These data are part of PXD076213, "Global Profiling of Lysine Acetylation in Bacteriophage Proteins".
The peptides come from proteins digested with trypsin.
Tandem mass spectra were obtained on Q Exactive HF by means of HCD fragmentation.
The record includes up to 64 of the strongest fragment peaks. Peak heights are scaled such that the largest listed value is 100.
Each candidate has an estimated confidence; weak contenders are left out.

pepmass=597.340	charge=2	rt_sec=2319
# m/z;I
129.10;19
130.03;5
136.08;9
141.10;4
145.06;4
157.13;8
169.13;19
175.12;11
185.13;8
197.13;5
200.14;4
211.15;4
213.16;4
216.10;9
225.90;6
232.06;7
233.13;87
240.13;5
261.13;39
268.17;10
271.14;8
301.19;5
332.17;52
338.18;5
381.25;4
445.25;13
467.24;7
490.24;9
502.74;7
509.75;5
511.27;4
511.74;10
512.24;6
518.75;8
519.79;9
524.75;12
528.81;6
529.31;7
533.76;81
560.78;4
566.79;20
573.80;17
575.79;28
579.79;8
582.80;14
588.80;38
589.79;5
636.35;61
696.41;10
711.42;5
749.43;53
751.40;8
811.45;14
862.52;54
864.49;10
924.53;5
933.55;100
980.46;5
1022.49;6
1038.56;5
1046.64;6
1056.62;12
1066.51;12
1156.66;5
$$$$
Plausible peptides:
- M[+15.9949]IALIGQLYR - 0.99
Formula: C54H92N14O14S
Intensity explained: 51%
Observed mass: 1192.665 Da
Residues the ladder does not order: G6-L8
Annotated peaks:
imm Y	136.08
internal IA-CO	157.13
y1	175.12
internal IA	185.13
b2-CH4SO	197.13
a2	233.13
b2	261.13
b3-CH4SO	268.17
b3	332.17
y2	338.18
b4-CH4SO	381.25
b4	445.25
y5	636.35
y6	749.43
y7	862.52
y8	933.55
y9	1046.64